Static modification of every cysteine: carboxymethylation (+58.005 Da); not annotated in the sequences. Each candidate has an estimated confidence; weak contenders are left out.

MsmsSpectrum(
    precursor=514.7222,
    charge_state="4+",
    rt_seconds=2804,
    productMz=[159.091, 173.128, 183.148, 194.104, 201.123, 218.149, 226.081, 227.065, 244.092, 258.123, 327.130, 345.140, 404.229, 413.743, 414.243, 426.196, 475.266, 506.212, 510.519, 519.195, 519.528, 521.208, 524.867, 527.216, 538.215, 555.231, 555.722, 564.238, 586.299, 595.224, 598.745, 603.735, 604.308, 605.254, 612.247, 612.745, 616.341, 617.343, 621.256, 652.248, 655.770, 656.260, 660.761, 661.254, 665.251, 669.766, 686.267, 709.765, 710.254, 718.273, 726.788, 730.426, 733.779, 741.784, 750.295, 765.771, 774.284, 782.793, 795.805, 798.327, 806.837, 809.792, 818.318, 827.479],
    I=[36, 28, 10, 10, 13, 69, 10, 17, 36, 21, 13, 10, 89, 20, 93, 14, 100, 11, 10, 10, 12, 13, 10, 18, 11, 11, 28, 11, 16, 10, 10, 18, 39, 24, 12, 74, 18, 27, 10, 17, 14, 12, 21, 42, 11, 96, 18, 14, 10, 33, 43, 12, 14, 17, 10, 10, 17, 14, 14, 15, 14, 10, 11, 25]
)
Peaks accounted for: 218.149 y2; 404.229 y3; 475.266 y4; 604.308 y5; 686.267 y12(2+); 750.295 y13(2+); 806.837 y14(2+); 244.092 b2; 345.140 b3; 201.123 y2-17; 194.104 y3-17(2+); 586.299 y5-18; 741.784 y13-17(2+); 798.327 y14-17(2+); 226.081 b2-18; 227.065 b2-17; 327.130 b3-18; 426.196 b4-18; 159.091 W immonium
Shortlist: {"DQTVIQNTDGNNNEAWAK plus a calcium ion in place of two protons (+37.947 Da), site not determined": "strong"}
Organism: Bos taurus | Neutral mass: 2054.860 Da

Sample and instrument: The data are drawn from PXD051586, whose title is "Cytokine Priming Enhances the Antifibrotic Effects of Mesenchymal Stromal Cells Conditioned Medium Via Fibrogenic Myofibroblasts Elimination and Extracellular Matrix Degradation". Source organism: Homo sapiens. The sample: strain: adipose-derived mesenchymal stromal cells; material: conditioned medium; treatment: none (resting); extract: proteins retained on 3 kDa filter. Cleavage enzyme: trypsin. The mass spectrometer used for acquisition was Orbitrap Fusion.